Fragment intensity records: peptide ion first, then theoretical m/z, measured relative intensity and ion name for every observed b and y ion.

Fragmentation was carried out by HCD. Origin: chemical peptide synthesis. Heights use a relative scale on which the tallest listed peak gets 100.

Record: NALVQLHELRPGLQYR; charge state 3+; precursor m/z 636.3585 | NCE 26
1. MZ=175.119|INT=1 (y1+)
2. MZ=186.087|INT=8 (b2+)
3. MZ=299.171|INT=14 (b3+)
4. MZ=398.240|INT=3 (b4+)
5. MZ=445.254|INT=1 (y7++)
6. MZ=501.796|INT=4 (y8++)
7. MZ=526.298|INT=1 (b5+)
8. MZ=566.317|INT=4 (y9++)
9. MZ=587.838|INT=1 (b10++)
10. MZ=634.847|INT=12 (y10++)
11. MZ=636.365|INT=100 (b11++)
12. MZ=639.382|INT=1 (b6+)
13. MZ=691.389|INT=10 (y11++)
14. MZ=733.399|INT=2 (y6+)
15. MZ=755.418|INT=31 (y12++)
16. MZ=776.441|INT=1 (b7+)
17. MZ=804.952|INT=43 (y13++)
18. MZ=861.494|INT=25 (y14++)
19. MZ=866.978|INT=1 (b15++)
20. MZ=897.013|INT=1 (y15++)
21. MZ=905.484|INT=1 (b8+)

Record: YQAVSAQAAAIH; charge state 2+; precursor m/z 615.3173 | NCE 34
1. MZ=156.077|INT=53 (y1+)
2. MZ=269.161|INT=21 (y2+)
3. MZ=292.129|INT=100 (b2+)
4. MZ=305.669|INT=1 (y6++)
5. MZ=340.198|INT=17 (y3+)
6. MZ=363.166|INT=53 (b3+)
7. MZ=384.704|INT=1 (y8++)
8. MZ=434.238|INT=3 (y9++)
9. MZ=462.235|INT=1 (b4+)
10. MZ=482.272|INT=7 (y5+)
11. MZ=549.267|INT=1 (b5+)
12. MZ=610.331|INT=3 (y6+)
13. MZ=620.304|INT=1 (b6+)
14. MZ=681.368|INT=4 (y7+)
15. MZ=748.362|INT=1 (b7+)
16. MZ=768.400|INT=14 (y8+)
17. MZ=819.400|INT=1 (b8+)
18. MZ=867.468|INT=6 (y9+)
19. MZ=938.505|INT=13 (y10+)
20. MZ=1066.564|INT=1 (y11+)

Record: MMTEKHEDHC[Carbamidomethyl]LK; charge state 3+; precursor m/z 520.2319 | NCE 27
1. MZ=147.113|INT=6 (y1+)
2. MZ=263.088|INT=13 (b2+)
3. MZ=279.147|INT=4 (y4++)
4. MZ=401.182|INT=3 (y6++)
5. MZ=420.228|INT=3 (y3+)
6. MZ=469.711|INT=5 (y7++)
7. MZ=501.705|INT=4 (b8++)
8. MZ=533.759|INT=11 (y8++)
9. MZ=557.286|INT=8 (y4+)
10. MZ=598.280|INT=6 (y9++)
11. MZ=648.804|INT=100 (y10++)
12. MZ=672.313|INT=4 (y5+)
13. MZ=706.791|INT=4 (b11++)
14. MZ=714.324|INT=69 (y11++)
15. MZ=801.356|INT=5 (y6+)
16. MZ=938.415|INT=4 (y7+)

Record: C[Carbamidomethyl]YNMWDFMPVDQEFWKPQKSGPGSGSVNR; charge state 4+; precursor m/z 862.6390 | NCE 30
1. MZ=159.092|INT=32 (Imm-W)
2. MZ=175.119|INT=14 (y1+)
3. MZ=324.101|INT=47 (b2+)
4. MZ=387.199|INT=12 (y8++)
5. MZ=438.144|INT=99 (b3+)
6. MZ=523.273|INT=11 (y11++)
7. MZ=532.284|INT=7 (y5+)
8. MZ=619.316|INT=6 (y6+)
9. MZ=635.829|INT=41 (y13++)
10. MZ=676.337|INT=10 (y7+)
11. MZ=699.876|INT=22 (y14++)
12. MZ=702.012|INT=4 (y19+++)
13. MZ=755.264|INT=4 (b5+)
14. MZ=767.385|INT=55 (y21+++)
15. MZ=773.390|INT=18 (y8+)
16. MZ=792.916|INT=8 (y15++)
17. MZ=811.066|INT=14 (y22+++)
18. MZ=830.411|INT=28 (y9+)
19. MZ=866.450|INT=27 (y16++)
20. MZ=870.291|INT=10 (b6+)
21. MZ=898.431|INT=3 (y24+++)
22. MZ=917.444|INT=40 (y10+)
23. MZ=930.971|INT=15 (y17++)
24. MZ=995.000|INT=18 (y18++)
25. MZ=1045.538|INT=16 (y11+)
26. MZ=1052.514|INT=40 (y19++)
27. MZ=1102.048|INT=13 (y20++)
28. MZ=1150.575|INT=100 (y21++)
29. MZ=1216.095|INT=11 (y22++)
30. MZ=1270.650|INT=71 (y13+)
31. MZ=1289.629|INT=7 (y23++)
32. MZ=1347.142|INT=9 (y24++)
33. MZ=1398.745|INT=12 (y14+)
34. MZ=1584.824|INT=5 (y15+)

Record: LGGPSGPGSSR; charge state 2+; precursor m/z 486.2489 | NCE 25
1. MZ=171.113|INT=14 (b2+)
2. MZ=175.119|INT=10 (y1+)
3. MZ=228.134|INT=10 (b3+)
4. MZ=262.151|INT=4 (y2+)
5. MZ=349.183|INT=4 (y3+)
6. MZ=372.685|INT=74 (y8++)
7. MZ=401.196|INT=100 (y9++)
8. MZ=406.204|INT=6 (y4+)
9. MZ=412.219|INT=13 (b5+)
10. MZ=429.707|INT=25 (y10++)
11. MZ=469.241|INT=14 (b6+)
12. MZ=503.257|INT=42 (y5+)
13. MZ=560.279|INT=25 (y6+)
14. MZ=647.311|INT=16 (y7+)
15. MZ=744.363|INT=13 (y8+)
16. MZ=801.385|INT=10 (y9+)
17. MZ=858.406|INT=27 (y10+)

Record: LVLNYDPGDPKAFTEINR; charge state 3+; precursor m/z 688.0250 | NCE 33
1. MZ=175.119|INT=6 (y1+)
2. MZ=213.160|INT=45 (b2+)
3. MZ=289.162|INT=2 (y2+)
4. MZ=326.244|INT=1 (b3+)
5. MZ=402.246|INT=6 (y3+)
6. MZ=489.772|INT=5 (y8++)
7. MZ=531.289|INT=4 (y4+)
8. MZ=538.298|INT=54 (y9++)
9. MZ=624.323|INT=2 (y11++)
10. MZ=632.336|INT=13 (y5+)
11. MZ=672.849|INT=100 (y12++)
12. MZ=730.362|INT=7 (y13++)
13. MZ=779.405|INT=21 (y6+)
14. MZ=811.894|INT=8 (y14++)
15. MZ=850.442|INT=32 (y7+)
16. MZ=868.916|INT=10 (y15++)
17. MZ=925.458|INT=13 (y16++)
18. MZ=978.537|INT=4 (y8+)
19. MZ=1075.589|INT=63 (y9+)
20. MZ=1190.616|INT=2 (y10+)
21. MZ=1247.638|INT=1 (y11+)
22. MZ=1344.691|INT=13 (y12+)

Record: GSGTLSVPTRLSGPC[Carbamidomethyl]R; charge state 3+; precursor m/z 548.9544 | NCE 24
1. MZ=145.061|INT=4 (b2+)
2. MZ=175.119|INT=2 (y1+)
3. MZ=303.130|INT=8 (b4+)
4. MZ=416.214|INT=6 (b5+)
5. MZ=473.748|INT=1 (y8++)
6. MZ=503.246|INT=2 (b6+)
7. MZ=522.274|INT=53 (y9++)
8. MZ=571.809|INT=21 (y10++)
9. MZ=602.314|INT=2 (b7+)
10. MZ=607.330|INT=1 (b13++)
11. MZ=615.325|INT=100 (y11++)
12. MZ=671.867|INT=54 (y12++)
13. MZ=699.367|INT=3 (b8+)
14. MZ=722.390|INT=11 (y13++)
15. MZ=750.901|INT=27 (y14++)

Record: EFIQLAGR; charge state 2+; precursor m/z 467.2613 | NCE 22
1. MZ=175.119|INT=2 (y1+)
2. MZ=232.140|INT=34 (y2+)
3. MZ=272.664|INT=14 (y5++)
4. MZ=277.118|INT=36 (b2+)
5. MZ=303.178|INT=70 (y3+)
6. MZ=329.206|INT=33 (y6++)
7. MZ=390.202|INT=8 (b3+)
8. MZ=402.740|INT=4 (y7++)
9. MZ=416.262|INT=85 (y4+)
10. MZ=518.261|INT=4 (b4+)
11. MZ=544.320|INT=100 (y5+)
12. MZ=631.345|INT=3 (b5+)
13. MZ=657.404|INT=49 (y6+)
14. MZ=702.382|INT=1 (b6+)
15. MZ=804.473|INT=2 (y7+)

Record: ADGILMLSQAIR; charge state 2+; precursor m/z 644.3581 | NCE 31
1. MZ=175.119|INT=12 (y1+)
2. MZ=187.071|INT=6 (b2+)
3. MZ=244.093|INT=34 (b3+)
4. MZ=288.203|INT=5 (y2+)
5. MZ=357.177|INT=24 (b4+)
6. MZ=359.240|INT=7 (y3+)
7. MZ=409.731|INT=1 (y7++)
8. MZ=466.273|INT=2 (y8++)
9. MZ=470.261|INT=9 (b5+)
10. MZ=487.299|INT=8 (y4+)
11. MZ=574.331|INT=43 (y5+)
12. MZ=601.301|INT=5 (b6+)
13. MZ=687.415|INT=53 (y6+)
14. MZ=801.417|INT=2 (b8+)
15. MZ=818.455|INT=83 (y7+)
16. MZ=931.539|INT=100 (y8+)
17. MZ=1000.513|INT=1 (b10+)
18. MZ=1044.623|INT=2 (y9+)
19. MZ=1101.645|INT=4 (y10+)

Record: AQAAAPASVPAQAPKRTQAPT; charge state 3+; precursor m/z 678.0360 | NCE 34
1. MZ=120.066|INT=3 (y1+)
2. MZ=200.103|INT=54 (b2+)
3. MZ=217.118|INT=17 (y2+)
4. MZ=271.140|INT=41 (b3+)
5. MZ=288.155|INT=3 (y3+)
6. MZ=337.185|INT=24 (y6++)
7. MZ=342.177|INT=16 (b4+)
8. MZ=413.214|INT=6 (b5+)
9. MZ=449.759|INT=2 (y8++)
10. MZ=549.307|INT=2 (y10++)
11. MZ=584.825|INT=2 (y11++)
12. MZ=633.352|INT=49 (y12++)
13. MZ=673.363|INT=3 (y6+)
14. MZ=682.886|INT=6 (y13++)
15. MZ=726.402|INT=5 (y14++)
16. MZ=761.920|INT=5 (y15++)
17. MZ=801.458|INT=3 (y7+)
18. MZ=810.447|INT=44 (y16++)
19. MZ=845.965|INT=7 (y17++)
20. MZ=881.484|INT=6 (y18++)
21. MZ=898.510|INT=21 (y8+)
22. MZ=917.003|INT=5 (y19++)
23. MZ=969.548|INT=11 (y9+)
24. MZ=1097.606|INT=4 (y10+)
25. MZ=1168.643|INT=7 (y11+)
26. MZ=1265.696|INT=100 (y12+)
27. MZ=1364.765|INT=3 (y13+)
28. MZ=1451.797|INT=3 (y14+)

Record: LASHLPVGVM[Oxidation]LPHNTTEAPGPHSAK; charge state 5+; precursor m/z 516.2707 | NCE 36
1. MZ=147.113|INT=25 (y1+)
2. MZ=185.128|INT=20 (b2+)
3. MZ=218.150|INT=5 (y2+)
4. MZ=305.182|INT=16 (y3+)
5. MZ=347.188|INT=50 (y7++)
6. MZ=382.706|INT=6 (y8++)
7. MZ=409.219|INT=48 (b4+)
8. MZ=442.241|INT=9 (y4+)
9. MZ=522.303|INT=37 (b5+)
10. MZ=539.294|INT=22 (y5+)
11. MZ=596.315|INT=36 (y6+)
12. MZ=619.356|INT=5 (b6+)
13. MZ=673.826|INT=15 (y13++)
14. MZ=693.368|INT=100 (y7+)
15. MZ=722.352|INT=20 (y14++)
16. MZ=764.405|INT=20 (y8+)
17. MZ=775.446|INT=4 (b8+)
18. MZ=852.412|INT=6 (y16++)
19. MZ=893.448|INT=6 (y9+)
20. MZ=930.457|INT=6 (y18++)
21. MZ=994.495|INT=14 (y10+)
22. MZ=1095.543|INT=6 (y11+)
23. MZ=1209.586|INT=17 (y12+)
24. MZ=1443.698|INT=6 (y14+)